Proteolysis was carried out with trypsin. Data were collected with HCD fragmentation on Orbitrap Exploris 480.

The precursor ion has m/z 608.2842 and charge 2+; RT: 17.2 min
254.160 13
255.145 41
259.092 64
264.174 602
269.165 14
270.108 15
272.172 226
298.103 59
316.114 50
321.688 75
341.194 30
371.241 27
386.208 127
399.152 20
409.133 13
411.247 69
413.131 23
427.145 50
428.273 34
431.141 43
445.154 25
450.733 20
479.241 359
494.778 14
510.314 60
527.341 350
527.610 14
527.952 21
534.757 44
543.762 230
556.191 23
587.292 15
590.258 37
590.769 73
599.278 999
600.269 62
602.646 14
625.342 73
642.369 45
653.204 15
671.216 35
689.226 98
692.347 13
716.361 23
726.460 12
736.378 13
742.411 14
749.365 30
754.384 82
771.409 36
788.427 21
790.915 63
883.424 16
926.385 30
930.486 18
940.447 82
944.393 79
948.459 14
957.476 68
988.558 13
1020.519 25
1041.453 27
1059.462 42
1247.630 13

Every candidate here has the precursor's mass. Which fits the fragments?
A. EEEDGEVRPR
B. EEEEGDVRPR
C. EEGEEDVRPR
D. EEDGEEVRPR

Candidate C: EEGEEDVRPR.

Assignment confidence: 99%
Peaks accounted for:
599.278,parent-H2O^2
479.241,y8^2
527.341,y4
543.762,y9^2
272.172,y2
386.208,y6^2
689.226,b6
754.384,y6-NH3
940.447,y8-NH3
944.393,b8
321.688,y5^2
625.342,y5-NH3
411.247,y3-NH3
957.476,y8
259.092,b2
510.314,y4-NH3
298.103,b3-H2O
427.145,b4-H2O
316.114,b3
642.369,y5
534.757,y9-H2O^2
431.141,int. GEED
255.145,y2-NH3
771.409,y6
671.216,b6-H2O
428.273,y3
926.385,b8-H2O
1041.453,b9
445.154,b4
556.191,b5-H2O
450.733,y7^2
883.424,y7-NH3
254.160,y2-H2O